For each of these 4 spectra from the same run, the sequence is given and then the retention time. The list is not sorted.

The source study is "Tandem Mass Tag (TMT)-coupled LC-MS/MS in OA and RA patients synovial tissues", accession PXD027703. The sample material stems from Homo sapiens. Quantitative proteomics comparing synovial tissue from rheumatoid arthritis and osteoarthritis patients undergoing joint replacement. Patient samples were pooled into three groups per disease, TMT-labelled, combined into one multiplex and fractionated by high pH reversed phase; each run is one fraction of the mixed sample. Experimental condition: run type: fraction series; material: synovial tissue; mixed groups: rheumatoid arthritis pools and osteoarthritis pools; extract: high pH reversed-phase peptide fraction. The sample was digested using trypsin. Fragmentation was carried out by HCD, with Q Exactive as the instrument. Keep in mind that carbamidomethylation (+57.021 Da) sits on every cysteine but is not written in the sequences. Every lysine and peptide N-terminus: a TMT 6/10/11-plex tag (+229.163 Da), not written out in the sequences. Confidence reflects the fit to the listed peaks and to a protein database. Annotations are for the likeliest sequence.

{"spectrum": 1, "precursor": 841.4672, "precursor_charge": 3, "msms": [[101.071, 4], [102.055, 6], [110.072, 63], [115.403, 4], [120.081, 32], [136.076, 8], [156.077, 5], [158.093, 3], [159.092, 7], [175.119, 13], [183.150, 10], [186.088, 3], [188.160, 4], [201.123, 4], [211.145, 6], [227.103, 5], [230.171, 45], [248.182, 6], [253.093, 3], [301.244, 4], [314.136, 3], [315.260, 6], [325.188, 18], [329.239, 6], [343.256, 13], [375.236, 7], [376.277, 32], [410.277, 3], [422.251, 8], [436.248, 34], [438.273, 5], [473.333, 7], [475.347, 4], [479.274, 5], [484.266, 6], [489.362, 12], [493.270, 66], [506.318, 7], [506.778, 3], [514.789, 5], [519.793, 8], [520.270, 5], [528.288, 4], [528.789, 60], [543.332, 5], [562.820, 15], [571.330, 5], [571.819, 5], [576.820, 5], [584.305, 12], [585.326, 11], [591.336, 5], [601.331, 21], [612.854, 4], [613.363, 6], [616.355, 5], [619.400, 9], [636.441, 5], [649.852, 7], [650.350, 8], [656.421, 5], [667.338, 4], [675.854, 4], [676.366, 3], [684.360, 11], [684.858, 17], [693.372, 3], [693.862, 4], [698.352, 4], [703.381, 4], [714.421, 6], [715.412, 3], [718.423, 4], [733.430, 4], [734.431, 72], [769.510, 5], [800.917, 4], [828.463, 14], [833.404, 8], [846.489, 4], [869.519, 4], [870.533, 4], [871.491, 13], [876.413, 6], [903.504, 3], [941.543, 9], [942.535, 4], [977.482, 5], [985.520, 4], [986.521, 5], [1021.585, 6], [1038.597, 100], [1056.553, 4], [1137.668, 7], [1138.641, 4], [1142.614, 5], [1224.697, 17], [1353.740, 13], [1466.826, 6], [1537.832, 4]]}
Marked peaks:
y1	175.119
y3	375.236
y5	601.331
y6	714.421
y7	828.463
y8	941.543
y9	1038.597
y10	1137.668
y11	1224.697
y11++	612.854
y12	1353.740
y13	1466.826
b1	343.256
b2	506.318
b3	619.400
b4	734.431
b5	871.491
b5++	436.248
b6++	493.270
b7++	528.789
b8++	585.326
b9++	649.852
b10++	693.372
y1-NH3	158.093
y5-NH3	584.305
b6-H2O++	484.266
b8-NH3++	576.820
b10-H2O++	684.360
b10-NH3++	684.858
a1	315.260
internal PL-CO	183.150
internal NA	186.088
internal SL	201.123
internal PL	211.145
internal PE	227.103
internal DH	253.093
internal PES	314.136
internal PLN	325.188
internal PLNL	438.273
imm(E)	102.055
imm(H)	110.072
imm(Y)	136.076
intact tag	230.171
b9++ M+1	650.350
Proposed sequence: LYLDHNALESVPLNLPESLR
Confidence in the match: very strong
RT: 51.6 min

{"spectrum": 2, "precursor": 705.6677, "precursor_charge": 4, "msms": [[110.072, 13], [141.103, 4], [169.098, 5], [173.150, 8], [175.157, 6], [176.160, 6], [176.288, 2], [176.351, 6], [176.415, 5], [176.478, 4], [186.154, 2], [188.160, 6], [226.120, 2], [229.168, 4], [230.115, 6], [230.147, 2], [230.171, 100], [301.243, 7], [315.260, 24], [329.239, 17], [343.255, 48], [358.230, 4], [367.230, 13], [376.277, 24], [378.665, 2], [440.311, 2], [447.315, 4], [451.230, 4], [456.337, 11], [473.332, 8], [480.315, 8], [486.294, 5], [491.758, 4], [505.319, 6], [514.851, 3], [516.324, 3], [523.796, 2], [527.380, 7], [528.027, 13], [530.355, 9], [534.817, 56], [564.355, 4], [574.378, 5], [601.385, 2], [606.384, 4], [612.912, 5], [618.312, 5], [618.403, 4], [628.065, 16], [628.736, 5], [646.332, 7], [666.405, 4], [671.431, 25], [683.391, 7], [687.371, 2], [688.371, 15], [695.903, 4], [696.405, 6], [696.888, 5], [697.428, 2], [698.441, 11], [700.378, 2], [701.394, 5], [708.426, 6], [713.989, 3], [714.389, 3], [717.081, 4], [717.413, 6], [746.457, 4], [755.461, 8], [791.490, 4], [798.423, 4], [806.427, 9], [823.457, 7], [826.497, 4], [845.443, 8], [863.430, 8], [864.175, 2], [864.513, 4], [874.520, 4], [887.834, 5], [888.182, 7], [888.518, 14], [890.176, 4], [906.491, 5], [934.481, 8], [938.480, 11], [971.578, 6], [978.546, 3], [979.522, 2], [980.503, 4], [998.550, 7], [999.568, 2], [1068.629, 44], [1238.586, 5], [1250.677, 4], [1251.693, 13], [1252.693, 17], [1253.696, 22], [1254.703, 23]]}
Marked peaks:
y1	376.277
y3	574.378
y4	671.431
y5++	514.851
y7++	612.912
y8+++	528.027
y11+++	628.065
y12+++	666.405
b1	367.230
b2	480.315
b4	708.426
b5	823.457
b6	938.480
b9	1238.586
b10++	798.423
b13+++	717.081
imm(H)	110.072
intact tag	230.171
b13+++ M+1	717.413
Proposed sequence: HLLDDN(+0.98)GQDKPVKPPTK
Confidence in the match: very strong
RT: 27.0 min

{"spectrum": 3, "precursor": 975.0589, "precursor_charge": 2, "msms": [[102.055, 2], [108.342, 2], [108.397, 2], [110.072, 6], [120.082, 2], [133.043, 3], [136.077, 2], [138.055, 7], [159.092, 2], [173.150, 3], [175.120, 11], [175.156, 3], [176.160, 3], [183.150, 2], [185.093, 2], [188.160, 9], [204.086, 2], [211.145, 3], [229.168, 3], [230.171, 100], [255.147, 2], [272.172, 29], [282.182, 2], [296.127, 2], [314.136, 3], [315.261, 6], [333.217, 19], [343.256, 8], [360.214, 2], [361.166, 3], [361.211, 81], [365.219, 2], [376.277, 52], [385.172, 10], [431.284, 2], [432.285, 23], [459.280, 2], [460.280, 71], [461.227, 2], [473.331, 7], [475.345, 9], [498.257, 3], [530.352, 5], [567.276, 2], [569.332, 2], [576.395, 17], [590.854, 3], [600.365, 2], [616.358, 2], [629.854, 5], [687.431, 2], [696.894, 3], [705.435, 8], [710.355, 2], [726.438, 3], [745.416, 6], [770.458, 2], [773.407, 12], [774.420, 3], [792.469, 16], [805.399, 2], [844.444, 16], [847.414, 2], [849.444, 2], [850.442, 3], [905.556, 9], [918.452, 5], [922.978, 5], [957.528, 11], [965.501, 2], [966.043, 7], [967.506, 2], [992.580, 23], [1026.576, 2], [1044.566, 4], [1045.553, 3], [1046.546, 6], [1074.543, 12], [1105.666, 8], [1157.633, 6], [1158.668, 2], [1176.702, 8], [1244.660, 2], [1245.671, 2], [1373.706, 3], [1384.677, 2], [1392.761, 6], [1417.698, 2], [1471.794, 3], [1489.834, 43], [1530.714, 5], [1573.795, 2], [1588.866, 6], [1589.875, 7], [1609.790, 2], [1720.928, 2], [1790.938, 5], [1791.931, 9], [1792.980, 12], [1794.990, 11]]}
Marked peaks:
y1	376.277
y2	475.345
y3	576.395
y4	705.435
y5	792.469
y6	905.556
y7	992.580
y8	1105.666
y9	1176.702
y11++	696.894
y12	1489.834
y12++	745.416
b1	361.211
b2	460.280
b5	773.407
b6	844.444
b7	957.528
b8	1044.566
b9	1157.633
b11	1373.706
y4-H2O	687.431
a1	333.217
a2	432.285
parent-H2O++	966.043
internal PS	185.093
internal PSE-H2O	296.127
internal PSE	314.136
internal PSEA	385.172
internal PSEAI	498.257
imm(E)	102.055
intact tag	230.171
Proposed sequence: MVPSEAISLSETVK
Confidence in the match: very strong
RT: 42.8 min

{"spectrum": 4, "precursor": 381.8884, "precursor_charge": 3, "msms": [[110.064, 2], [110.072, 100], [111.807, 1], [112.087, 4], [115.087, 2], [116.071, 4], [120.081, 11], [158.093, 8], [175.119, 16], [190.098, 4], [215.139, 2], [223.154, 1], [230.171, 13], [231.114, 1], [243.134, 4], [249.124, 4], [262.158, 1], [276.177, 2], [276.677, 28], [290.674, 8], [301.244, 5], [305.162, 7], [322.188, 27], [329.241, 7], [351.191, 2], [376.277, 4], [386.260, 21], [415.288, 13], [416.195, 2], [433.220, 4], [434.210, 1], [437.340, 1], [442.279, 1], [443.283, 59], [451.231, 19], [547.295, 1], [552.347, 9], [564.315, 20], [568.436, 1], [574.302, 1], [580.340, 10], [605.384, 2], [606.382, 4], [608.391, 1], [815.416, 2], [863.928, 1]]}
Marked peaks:
y1	175.119
y2	322.188
y3	451.231
y4	564.315
y5++	351.191
y7	815.416
b1	329.241
b2	386.260
b3	443.283
b4	580.340
b4++	290.674
y1-NH3	158.093
y2-NH3	305.162
y3-H2O	433.220
a1	301.244
a3	415.288
a4	552.347
internal LE-CO	215.139
internal LE	243.134
imm(H)	110.072
imm(R-NH3)	112.087
imm(F)	120.081
intact tag	230.171
Proposed sequence: VGGHLEFR
Confidence in the match: very strong
RT: 25.1 min